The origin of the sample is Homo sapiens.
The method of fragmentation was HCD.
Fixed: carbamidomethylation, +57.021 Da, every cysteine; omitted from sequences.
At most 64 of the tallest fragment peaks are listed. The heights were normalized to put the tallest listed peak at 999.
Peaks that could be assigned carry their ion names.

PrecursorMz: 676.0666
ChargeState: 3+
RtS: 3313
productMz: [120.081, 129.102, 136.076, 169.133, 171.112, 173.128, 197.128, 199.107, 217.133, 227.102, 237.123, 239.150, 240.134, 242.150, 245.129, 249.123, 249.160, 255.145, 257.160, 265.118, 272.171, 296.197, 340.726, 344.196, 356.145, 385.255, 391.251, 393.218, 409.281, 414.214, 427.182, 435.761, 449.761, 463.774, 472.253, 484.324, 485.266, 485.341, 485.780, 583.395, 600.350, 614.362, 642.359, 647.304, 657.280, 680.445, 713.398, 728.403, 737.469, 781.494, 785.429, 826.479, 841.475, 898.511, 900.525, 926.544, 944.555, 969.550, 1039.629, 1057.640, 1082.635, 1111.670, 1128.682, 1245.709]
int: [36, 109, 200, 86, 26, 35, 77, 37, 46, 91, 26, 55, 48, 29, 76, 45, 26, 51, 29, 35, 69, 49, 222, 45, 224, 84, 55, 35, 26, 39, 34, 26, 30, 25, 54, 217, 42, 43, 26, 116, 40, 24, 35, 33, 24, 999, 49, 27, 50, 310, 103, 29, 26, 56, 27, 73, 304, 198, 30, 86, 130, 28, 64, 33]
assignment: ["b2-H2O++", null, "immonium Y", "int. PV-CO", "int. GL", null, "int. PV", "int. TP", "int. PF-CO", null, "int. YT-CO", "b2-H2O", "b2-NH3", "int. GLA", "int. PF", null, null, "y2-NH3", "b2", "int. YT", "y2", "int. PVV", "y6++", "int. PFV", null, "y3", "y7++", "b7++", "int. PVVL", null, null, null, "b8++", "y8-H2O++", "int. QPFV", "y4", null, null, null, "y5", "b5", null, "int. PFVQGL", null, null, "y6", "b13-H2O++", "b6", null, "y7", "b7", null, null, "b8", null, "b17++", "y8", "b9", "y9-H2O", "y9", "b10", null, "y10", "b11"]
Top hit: KQPFVQGLALYTPVVLPR [very high]
Elemental formula: C97H156N24O23
Matched intensity: 82%
Cleavages seen: 14 of 17
Order taken from the database: K1-Q2, P3-V5